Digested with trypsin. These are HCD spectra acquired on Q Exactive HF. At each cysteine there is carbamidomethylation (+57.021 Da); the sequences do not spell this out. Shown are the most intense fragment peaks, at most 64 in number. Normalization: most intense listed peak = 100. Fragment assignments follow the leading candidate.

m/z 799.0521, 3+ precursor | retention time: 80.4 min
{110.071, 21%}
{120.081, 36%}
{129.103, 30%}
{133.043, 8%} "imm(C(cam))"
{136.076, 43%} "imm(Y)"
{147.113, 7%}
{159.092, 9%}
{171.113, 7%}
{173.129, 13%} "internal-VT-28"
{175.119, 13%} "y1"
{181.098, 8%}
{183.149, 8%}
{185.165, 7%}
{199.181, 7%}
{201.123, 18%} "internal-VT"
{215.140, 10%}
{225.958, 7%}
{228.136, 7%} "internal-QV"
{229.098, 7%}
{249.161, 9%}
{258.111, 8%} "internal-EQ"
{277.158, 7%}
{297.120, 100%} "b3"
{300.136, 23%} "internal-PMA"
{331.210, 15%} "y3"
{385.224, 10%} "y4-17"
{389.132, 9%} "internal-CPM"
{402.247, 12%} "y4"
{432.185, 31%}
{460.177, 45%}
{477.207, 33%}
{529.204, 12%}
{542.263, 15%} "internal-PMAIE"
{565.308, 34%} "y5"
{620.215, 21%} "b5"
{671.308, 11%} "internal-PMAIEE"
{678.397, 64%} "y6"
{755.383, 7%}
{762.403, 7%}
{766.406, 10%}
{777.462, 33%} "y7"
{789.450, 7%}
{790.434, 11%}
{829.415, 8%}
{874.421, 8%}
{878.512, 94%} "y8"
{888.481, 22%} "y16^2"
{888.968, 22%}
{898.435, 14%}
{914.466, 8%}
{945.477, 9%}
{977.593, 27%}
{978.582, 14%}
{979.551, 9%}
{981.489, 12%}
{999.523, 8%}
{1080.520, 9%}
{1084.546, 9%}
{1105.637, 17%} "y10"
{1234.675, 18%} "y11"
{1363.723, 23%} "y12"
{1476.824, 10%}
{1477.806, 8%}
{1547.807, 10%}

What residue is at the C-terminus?
Arginine, i.e. R.

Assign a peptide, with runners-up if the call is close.
(-17.03)-QGQYCPMAIEEQVTVIYAGVR
Est. probability: 0.99

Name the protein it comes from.
ATP synthase subunit alpha (F2P81_016184, A0A6A4SGJ5), residues 520 to 540 (not unique: other genes encoding it, 5).

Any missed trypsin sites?
Missed sites: 0.

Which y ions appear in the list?
y1, y3, y4, y5, y6, y7, y8, y10, y11, y12 and y16.

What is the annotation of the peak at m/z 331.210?
Assignment for m/z 331.210: y3, i.e. the last 3 residues (GVR), charge 1+.